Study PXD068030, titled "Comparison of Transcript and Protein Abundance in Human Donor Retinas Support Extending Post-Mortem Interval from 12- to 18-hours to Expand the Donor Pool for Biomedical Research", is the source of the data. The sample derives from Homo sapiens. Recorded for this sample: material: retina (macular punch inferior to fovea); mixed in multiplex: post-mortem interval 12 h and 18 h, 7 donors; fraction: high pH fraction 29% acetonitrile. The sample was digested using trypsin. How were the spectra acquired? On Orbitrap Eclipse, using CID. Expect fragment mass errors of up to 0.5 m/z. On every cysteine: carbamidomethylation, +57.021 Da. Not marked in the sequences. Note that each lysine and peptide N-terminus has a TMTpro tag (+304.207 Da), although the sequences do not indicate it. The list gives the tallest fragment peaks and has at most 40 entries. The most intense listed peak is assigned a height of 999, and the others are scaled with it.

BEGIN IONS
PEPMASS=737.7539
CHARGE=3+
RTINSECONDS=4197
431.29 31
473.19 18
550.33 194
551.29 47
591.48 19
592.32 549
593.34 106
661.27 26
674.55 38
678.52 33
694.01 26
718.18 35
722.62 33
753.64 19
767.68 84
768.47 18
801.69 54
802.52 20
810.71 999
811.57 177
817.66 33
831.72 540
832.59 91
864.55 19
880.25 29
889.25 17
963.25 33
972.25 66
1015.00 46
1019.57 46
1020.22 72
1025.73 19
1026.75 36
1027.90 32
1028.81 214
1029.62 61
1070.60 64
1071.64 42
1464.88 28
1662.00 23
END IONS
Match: ATDLRPIYISVQPPSLH (0.99)
Modified residues: only the fixed ones
Intensity explained: 78%
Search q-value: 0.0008
Protein: Guanylate kinase (GUK1, Q16774)
Order not fixed by the main ion series: A1-D3, L4-R5, P6-I9, P14-S15
Peak annotations: 550.33 [y5] | 678.52 [y6] | 864.55 [y8] | 810.71 [y14(2+)] | 592.32 [b3] | 431.29 [b5(2+)] | 674.55 [b9(2+)] | 718.18 [b10(2+)] | 767.68 [b11(2+)] | 1662.00 [b12] | 831.72 [b12(2+)] | 880.25 [b13(2+)] | 972.25 [b15(2+)] | 1028.81 [b16(2+)] | 661.27 [y6-NH3] | 801.69 [y14-H2O(2+)] | 963.25 [b15-H2O(2+)] | 1019.57 [b16-H2O(2+)] | 551.29 [y5+i] | 593.34 [b3+i]